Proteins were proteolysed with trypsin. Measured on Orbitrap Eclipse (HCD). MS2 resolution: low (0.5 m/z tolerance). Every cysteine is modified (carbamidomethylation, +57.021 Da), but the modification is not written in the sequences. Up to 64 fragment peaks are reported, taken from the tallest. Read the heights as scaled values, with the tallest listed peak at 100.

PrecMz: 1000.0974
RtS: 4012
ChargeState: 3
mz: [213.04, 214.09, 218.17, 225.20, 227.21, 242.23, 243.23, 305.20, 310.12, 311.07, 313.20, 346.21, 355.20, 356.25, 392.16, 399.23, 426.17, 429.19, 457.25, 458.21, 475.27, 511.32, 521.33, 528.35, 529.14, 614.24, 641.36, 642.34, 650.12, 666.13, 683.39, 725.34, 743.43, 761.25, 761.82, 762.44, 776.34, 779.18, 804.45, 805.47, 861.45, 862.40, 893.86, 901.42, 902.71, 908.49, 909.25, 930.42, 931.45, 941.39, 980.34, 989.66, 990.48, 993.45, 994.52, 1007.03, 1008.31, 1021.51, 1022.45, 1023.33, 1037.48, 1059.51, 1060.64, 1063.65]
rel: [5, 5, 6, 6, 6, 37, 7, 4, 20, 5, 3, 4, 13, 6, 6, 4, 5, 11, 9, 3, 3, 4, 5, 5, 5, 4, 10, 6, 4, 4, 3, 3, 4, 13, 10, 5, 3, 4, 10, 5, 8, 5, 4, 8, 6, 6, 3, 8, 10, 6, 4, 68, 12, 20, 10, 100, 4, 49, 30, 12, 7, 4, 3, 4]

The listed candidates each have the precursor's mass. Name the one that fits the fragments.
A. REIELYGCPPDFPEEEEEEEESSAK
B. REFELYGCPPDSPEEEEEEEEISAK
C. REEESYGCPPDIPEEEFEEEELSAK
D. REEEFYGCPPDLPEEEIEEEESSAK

A, peptide REIELYGCPPDFPEEEEEEEESSAK.

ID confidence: 99%
Peak identities:
y2: 218.17
y3: 305.20
y4: 392.16
y5: 521.33
y9: 1037.48
y17 2+: 989.66
b3: 399.23
b4: 528.35
b5: 641.36
b6: 804.45
b7: 861.45
b8: 1021.51
a8: 993.45
y13 2+ or y7-H2O: 761.25
b6 13C: 805.47
b7 13C: 862.40
b8 13C: 1022.45